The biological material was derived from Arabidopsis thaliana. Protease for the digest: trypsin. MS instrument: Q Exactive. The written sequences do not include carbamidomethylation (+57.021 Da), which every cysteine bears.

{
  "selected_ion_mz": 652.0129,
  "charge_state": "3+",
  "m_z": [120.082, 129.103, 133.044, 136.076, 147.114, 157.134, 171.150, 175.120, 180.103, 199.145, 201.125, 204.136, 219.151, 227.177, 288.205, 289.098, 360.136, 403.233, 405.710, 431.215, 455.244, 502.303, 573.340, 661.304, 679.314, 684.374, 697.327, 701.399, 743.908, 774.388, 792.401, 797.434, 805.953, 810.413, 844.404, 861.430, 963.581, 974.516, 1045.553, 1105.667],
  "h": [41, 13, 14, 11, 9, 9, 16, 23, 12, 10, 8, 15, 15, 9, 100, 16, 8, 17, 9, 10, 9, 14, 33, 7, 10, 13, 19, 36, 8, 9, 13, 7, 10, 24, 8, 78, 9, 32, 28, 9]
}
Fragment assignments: 175.120 = y1, 288.205 = y2, 403.233 = y3, 502.303 = y4, 573.340 = y5, 701.399 = y6, 861.430 = y7, 431.215 = y7^2, 974.516 = y8, 1045.553 = y9, 697.327 = b6, 810.413 = b7, 684.374 = y6-NH3, 844.404 = y7-NH3, 679.314 = b6-H2O, 792.401 = b7-H2O, 289.098 = internal CQ, 360.136 = internal CQA, 133.044 = imm. C(cam), 136.076 = imm. Y
Matches: {"LMSTTYLVALCQAVDLR": "moderate", "LM(+15.99)STTFLVAICQAVDLR": "very low"}
The evidence is split between these peptides.